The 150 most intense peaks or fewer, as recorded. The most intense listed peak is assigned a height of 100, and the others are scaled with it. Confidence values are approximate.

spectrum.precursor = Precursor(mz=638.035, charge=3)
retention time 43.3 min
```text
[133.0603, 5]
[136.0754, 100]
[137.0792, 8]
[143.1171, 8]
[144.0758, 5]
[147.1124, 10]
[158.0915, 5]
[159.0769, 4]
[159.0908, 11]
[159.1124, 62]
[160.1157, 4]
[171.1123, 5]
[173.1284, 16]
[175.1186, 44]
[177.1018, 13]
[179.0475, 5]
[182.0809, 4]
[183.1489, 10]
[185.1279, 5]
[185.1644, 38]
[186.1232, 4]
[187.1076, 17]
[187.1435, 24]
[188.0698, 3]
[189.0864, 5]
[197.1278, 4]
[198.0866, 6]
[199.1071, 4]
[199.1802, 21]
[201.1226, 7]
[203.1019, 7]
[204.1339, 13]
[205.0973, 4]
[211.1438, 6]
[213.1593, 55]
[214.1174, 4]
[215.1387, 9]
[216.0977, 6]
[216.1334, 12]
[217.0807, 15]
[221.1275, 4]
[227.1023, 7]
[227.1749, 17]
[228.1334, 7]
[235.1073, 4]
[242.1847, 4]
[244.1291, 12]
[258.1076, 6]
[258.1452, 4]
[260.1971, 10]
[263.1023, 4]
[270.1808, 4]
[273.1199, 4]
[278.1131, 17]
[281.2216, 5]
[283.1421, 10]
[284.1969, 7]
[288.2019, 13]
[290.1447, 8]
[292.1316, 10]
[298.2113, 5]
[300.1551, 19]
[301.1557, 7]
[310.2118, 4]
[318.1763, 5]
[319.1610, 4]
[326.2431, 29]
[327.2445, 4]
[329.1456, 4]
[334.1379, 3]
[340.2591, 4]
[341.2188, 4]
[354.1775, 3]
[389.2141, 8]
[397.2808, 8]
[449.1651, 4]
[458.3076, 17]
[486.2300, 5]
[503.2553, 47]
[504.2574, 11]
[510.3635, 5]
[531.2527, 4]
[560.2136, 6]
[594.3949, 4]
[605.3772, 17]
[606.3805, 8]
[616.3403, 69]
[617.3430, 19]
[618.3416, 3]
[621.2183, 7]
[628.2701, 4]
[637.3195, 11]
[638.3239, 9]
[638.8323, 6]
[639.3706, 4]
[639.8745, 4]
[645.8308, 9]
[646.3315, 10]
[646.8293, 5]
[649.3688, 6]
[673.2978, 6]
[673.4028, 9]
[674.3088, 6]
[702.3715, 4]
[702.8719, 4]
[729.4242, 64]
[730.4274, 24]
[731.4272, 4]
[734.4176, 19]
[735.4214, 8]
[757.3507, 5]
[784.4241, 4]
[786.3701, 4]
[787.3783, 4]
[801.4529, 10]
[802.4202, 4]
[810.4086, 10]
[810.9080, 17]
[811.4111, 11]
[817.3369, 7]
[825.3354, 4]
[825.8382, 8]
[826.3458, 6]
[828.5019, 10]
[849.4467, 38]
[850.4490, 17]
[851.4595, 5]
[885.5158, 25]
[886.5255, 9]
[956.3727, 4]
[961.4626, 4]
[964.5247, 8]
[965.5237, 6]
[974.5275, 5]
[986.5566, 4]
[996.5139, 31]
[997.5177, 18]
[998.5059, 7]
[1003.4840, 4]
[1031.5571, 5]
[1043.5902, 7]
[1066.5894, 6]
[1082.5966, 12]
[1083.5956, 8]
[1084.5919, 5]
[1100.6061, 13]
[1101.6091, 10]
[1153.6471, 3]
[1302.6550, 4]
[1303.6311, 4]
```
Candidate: VLLLAGSSAGGTGVLLNVDR
Confidence: 0.99
Could also be: nothing close
Formula: C83H146N24O27
Theoretical neutral mass: 1911.0789 Da
Bond coverage: 13 of 19
From protein: Palmitoleoyl-protein carboxylesterase NOTUM (NOTUM, Q6P988)
Protein positions: 225-244
Residues whose order the peaks leave open: V1-L2, L4-A5, G6-A9, G13-V14
Fragment assignments: 158.0915 is y(1)-NH3+, 175.1186 is y(1)+, 185.1644 is a(2)+, 198.0866 is internal AGS-H2O, 213.1593 is b(2)+, 216.0977 is internal AGS, 258.1452 is internal TGV, 270.1808 is internal GVL, 273.1199 is y(2)-NH3+, 290.1447 is y(2)+, 298.2113 is internal LLA, 326.2431 is b(3)+, 327.2445 is b(3)+ iso1, 329.1456 is internal NVD, 340.2591 is internal LLL, 341.2188 is internal LLN, 389.2141 is y(3)+, 486.2300 is y(4)-NH3+, 503.2553 is y(4)+, 504.2574 is y(4)+ iso1, 510.3635 is b(5)+, 616.3403 is y(5)+, 617.3430 is y(5)+ iso1, 618.3416 is y(5)+ iso2, 729.4242 is y(6)+, 730.4274 is y(6)+ iso1, 731.4272 is y(6)+ iso2, 885.5158 is y(8)+, 886.5255 is y(8)+ iso1, 986.5566 is y(9)+, 1043.5902 is y(10)+, 1066.5894 is b(13)-H2O+, 1082.5966 is y(11)-H2O+, 1083.5956 is y(11)-H2O+ iso1, 1084.5919 is y(11)-H2O+ iso2, 1100.6061 is y(11)+, 1101.6091 is y(11)+ iso1

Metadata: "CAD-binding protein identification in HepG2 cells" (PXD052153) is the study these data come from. The specimen is from Homo sapiens. Sample details: strain: HepG2; material: cell lysate; genotype: stable expression of FLAG-tagged CAD; treatment: pull-down with bait FLAG-CAD; extract: anti-FLAG M2 affinity purification, on-bead tryptic digest. The peptides come from proteins digested with trypsin. Mass spectrometer Q Exactive, fragmentation HCD.